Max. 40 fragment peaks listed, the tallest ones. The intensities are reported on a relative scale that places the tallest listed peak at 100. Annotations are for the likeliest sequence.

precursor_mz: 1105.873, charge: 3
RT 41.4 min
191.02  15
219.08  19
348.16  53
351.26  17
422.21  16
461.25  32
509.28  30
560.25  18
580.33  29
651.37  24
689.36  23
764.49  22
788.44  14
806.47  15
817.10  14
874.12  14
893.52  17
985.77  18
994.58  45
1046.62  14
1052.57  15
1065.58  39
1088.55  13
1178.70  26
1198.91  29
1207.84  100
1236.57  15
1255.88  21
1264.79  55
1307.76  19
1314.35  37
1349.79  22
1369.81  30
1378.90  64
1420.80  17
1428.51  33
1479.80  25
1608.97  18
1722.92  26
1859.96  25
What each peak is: 1207.84: y23 2+ | 1378.90: y26 2+ or y14 | 1264.79: y24 2+ | 348.16: b3 | 994.58: y10 | 1065.58: y11 | 1314.35: y25 2+ | 1428.51: y27 2+ | 461.25: b4 | 1369.81: y26-H2O 2+ | 509.28: y5 | 580.33: y6 | 1178.70: y12 | 1722.92: y17 | 1479.80: y15 | 1859.96: y18 | 651.37: y7 | 689.36: b6 | 764.49: y8 | 1255.88: y24-H2O 2+ | 1307.76: y13 | 219.08: b2 | 560.25: b5 | 1608.97: y16 | 985.77: y19-H2O 2+ | 893.52: y9 | 351.26: y3 | 422.21: y4 | 788.44: b7
Peptide candidates:
  SMELVEVNPTLDQHNETAELATELAASAFGK [99%]
Modified residues: none; Formula: C142H227N37O52S; Calculated mass: 3314.5977 Da; Intensity explained: 83%; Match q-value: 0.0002

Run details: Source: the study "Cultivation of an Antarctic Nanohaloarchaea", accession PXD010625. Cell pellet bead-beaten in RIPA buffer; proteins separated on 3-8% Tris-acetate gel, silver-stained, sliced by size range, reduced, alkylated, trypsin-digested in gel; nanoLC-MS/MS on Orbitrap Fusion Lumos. Recorded for this sample: run type: fraction series; organism: Candidatus Nanohaloarchaeum antarcticus with Halorubrum lacusprofundi (enrichment co-culture); material: cells (whole cell protein extract); extract: SDS-PAGE gel slice, in-gel trypsin digest; fraction: gel slice below 52 kDa. Proteins were proteolysed with trypsin. Acquisition was done on Orbitrap Fusion Lumos. Fragment m/z values are accurate only to about 0.5.